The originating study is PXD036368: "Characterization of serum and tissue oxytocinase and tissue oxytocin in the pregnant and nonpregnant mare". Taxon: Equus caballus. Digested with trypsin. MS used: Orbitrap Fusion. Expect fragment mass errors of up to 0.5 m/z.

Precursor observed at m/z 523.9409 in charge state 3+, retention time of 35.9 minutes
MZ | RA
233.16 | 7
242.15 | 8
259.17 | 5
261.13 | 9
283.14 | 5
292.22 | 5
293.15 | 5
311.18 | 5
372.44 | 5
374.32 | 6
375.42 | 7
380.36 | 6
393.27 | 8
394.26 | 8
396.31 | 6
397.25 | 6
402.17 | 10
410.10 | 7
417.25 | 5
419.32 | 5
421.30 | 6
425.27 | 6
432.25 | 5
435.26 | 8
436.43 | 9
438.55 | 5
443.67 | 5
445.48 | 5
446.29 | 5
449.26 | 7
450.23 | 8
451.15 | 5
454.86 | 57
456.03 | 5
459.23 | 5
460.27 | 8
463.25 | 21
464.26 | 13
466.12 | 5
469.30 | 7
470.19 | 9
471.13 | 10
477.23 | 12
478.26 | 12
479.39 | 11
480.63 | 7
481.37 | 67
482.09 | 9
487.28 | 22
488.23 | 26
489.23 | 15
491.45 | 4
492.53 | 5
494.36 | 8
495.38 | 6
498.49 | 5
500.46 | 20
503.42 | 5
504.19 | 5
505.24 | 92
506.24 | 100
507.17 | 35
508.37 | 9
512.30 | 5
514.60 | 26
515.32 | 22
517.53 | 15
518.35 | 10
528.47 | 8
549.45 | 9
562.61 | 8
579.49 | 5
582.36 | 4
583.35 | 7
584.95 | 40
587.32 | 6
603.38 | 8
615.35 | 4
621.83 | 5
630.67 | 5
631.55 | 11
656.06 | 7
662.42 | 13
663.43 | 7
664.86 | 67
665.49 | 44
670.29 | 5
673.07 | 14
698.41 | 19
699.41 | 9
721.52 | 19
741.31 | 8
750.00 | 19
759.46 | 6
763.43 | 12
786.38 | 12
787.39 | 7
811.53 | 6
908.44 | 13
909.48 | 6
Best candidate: AGLC[+57.0215]LFPLDEVHAK 0.99
Modifications: carbamidomethylation on C4 | Theoretical neutral mass: 1568.8021 Da | Precursor error: -0.8 ppm | Matched intensity: 33% | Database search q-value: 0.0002 | Protein match: Plexin-B2 (PLXNB2, A0A3Q2HFV7) | Protein positions: 628-641 | Protein's organism: Equus caballus | Order taken from the database: E10-K14
Fragment assignments: {"242.15": "b3+", "402.17": "b4+", "454.86": "y8++", "481.37": "y12+++", "494.36": "b9++", "500.46": "y13+++", "515.32": "b5+", "528.47": "y9++", "583.35": "y5+", "584.95": "y10++", "662.42": "b6+", "663.43": "b6+ M+1", "664.86": "y11++", "698.41": "y6+", "699.41": "y6+ M+1", "721.52": "y12++", "750.00": "y13++", "759.46": "b7+", "811.53": "y7+", "908.44": "y8+", "909.48": "y8+ M+1"}